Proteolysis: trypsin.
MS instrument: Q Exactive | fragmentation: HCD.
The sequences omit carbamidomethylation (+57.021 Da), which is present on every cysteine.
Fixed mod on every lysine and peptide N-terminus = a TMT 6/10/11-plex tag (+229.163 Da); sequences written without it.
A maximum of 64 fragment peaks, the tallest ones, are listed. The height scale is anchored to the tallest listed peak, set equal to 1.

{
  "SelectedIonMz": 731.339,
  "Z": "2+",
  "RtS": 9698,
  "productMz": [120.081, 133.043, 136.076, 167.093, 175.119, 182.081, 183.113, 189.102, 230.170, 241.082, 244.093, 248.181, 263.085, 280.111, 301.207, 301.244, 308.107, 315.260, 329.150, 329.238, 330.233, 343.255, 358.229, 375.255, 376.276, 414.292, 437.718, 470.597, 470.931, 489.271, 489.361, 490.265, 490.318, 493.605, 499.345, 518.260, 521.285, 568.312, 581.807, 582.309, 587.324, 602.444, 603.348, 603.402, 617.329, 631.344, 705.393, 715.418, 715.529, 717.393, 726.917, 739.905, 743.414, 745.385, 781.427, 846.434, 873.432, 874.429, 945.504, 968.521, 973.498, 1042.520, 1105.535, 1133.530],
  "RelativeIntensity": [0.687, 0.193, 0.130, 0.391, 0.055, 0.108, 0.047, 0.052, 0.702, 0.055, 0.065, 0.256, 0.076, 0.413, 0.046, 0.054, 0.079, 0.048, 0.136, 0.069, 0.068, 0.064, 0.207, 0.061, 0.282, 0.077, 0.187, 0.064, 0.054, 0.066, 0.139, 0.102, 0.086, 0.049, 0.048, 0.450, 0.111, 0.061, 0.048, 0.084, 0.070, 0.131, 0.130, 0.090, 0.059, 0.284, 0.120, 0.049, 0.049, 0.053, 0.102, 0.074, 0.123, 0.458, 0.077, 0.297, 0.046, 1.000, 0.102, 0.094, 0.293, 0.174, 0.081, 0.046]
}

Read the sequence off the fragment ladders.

Given a precursor m/z of 731.339 and a charge of 2+, the neutral mass equals 1460.663 Da.

b series, read from the N-terminus, starting from a proton (1.007):
b1 358.229: +357.222 = Q with the terminal +229.16
b2 518.260: +160.031 = C(+57.02)
b3 631.344: +113.084 = L/I
b4 745.385: +114.041 = N
b5 874.429: +129.044 = E
b6 973.498: +99.069 = V
b7 1133.530: +160.032 = C(+57.02)
From: last b ion; to: whole peptide (MH+ - H2O); difference: 310.13 = maybe F + Y; order not shown

Reading, N- to C-terminus: QCLNEVC{310.13} (unresolved stretches are given as masses). Each L may be isoleucine.

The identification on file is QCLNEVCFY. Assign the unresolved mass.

310.13: FY, 310.132 by calculation
Peptide mass: 1460.663 Da (calculated).

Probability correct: 0.99
Ion assignments: [(182.081, "y1"), (329.150, "y2"), (358.229, "b1"), (518.260, "b2"), (631.344, "b3"), (745.385, "b4"), (874.429, "b5"), (973.498, "b6"), (1133.530, "b7"), (330.233, "a1"), (490.265, "a2"), (603.348, "a3"), (717.393, "a4"), (846.434, "a5"), (945.504, "a6"), (1105.535, "a7"), (244.093, "int(NE)"), (280.111, "int(CF-CO)"), (308.107, "int(CF)"), (120.081, "imm F"), (133.043, "imm C(cam)"), (136.076, "imm Y"), (230.170, "cleaved tag")]